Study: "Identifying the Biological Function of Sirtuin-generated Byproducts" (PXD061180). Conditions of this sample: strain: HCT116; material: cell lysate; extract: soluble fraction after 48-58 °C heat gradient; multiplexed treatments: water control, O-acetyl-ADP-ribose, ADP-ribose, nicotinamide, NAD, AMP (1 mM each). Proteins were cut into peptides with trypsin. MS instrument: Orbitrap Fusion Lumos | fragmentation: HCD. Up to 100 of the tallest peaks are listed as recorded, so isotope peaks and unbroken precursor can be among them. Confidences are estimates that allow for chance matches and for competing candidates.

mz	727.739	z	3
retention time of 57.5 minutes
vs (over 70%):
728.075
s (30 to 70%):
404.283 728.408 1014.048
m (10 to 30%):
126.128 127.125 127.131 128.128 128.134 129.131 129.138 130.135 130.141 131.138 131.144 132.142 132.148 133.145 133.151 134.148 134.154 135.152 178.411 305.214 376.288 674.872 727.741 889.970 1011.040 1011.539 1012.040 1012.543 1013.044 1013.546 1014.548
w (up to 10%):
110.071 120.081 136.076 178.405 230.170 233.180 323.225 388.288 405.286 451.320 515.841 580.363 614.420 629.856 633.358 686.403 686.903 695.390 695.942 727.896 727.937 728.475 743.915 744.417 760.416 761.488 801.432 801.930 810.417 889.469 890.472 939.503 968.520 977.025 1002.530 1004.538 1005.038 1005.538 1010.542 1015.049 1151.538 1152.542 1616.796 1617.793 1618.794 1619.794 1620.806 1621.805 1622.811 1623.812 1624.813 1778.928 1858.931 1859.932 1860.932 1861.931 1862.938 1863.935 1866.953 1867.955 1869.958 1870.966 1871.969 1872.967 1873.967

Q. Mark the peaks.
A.
451.320  y1
580.363  y2
695.390  y3
810.417  y4
1151.538  y7
889.469  y12^2+
404.283  b1
614.420  b3
761.488  b4
515.841  b6^2+
686.403  b9^2+
743.915  b10^2+
801.432  b11^2+
376.288  a1
727.741  precursor^3+
120.081  imm F
305.214  whole tag
126.128  tag reporter
127.125  tag reporter
127.131  tag reporter
128.128  tag reporter
128.134  tag reporter
129.131  tag reporter
129.138  tag reporter
130.135  tag reporter
130.141  tag reporter
131.138  tag reporter
131.144  tag reporter
132.142  tag reporter
132.148  tag reporter
133.145  tag reporter
133.151  tag reporter
134.148  tag reporter
134.154  tag reporter
135.152  tag reporter
405.286  b1 isotope
686.903  b9^2+ isotope
801.930  b11^2+ isotope
1152.542  y7 isotope

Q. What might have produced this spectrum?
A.
1. (tmtpro)-VPLFIRPEDDDEK(tmtpro)	confident, 99%

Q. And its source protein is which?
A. Integrin beta-4 (ITGB4, P16144), residues 946 to 958.

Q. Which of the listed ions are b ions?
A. b1, b3, b4, b6, b9, b10 and b11.

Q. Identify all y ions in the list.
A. y1, y2, y3, y4, y7 and y12.

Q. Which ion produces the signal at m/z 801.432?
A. You are looking at b11^2+ at m/z 801.432, which corresponds to the first 11 residues (VPLFIRPEDDD), charge 2+.